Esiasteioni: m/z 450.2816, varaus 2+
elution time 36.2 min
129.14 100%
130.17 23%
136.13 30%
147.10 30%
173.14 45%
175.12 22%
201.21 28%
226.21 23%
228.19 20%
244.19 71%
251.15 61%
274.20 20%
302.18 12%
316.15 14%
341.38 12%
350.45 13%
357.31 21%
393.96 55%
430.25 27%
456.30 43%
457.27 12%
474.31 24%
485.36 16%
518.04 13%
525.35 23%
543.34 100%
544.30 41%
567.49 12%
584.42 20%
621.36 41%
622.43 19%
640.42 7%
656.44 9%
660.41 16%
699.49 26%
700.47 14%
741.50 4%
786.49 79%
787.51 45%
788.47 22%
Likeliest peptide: ISDVKIPK
Reliability: near certain
Other contenders: nothing close
Mods: none
Bond coverage: 7 of 7
Protein match: Large ribosomal subunit protein eL6 (Rpl6, P47911)
Residues: 211-218
Neutral mass: 898.549 Da
Stretches of unproven order: none
Explained peaks: [(543.34, "b5+"), (129.14, "y1-H2O+"), (786.49, "y7+"), (244.19, "y2+"), (393.96, "y7++"), (173.14, "a2+"), (787.51, "y7+ M+1"), (544.30, "b5+ M+1"), (147.10, "y1+"), (201.21, "b2+"), (699.49, "y6+"), (525.35, "b5-H2O+"), (226.21, "y2-H2O+"), (357.31, "y3+"), (584.42, "y5+"), (485.36, "y4+"), (316.15, "b3+"), (700.47, "y6+ M+1"), (350.45, "y6++"), (656.44, "b6+")]

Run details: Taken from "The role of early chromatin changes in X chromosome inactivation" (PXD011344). The sample is from Mus musculus. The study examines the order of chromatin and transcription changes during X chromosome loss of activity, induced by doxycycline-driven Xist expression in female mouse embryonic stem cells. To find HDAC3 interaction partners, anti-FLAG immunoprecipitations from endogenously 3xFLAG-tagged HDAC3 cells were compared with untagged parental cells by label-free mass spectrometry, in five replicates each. Recorded for this sample: strain: TX1072 female embryonic stem cell line or derived clone; material: embryonic stem cell nuclear extract; extract: anti-FLAG immunoprecipitation, on-bead digest. Proteolysis was carried out with trypsin. Data were collected with HCD fragmentation on Orbitrap Fusion. Low-resolution MS/MS; allow 0.5 m/z on fragment masses.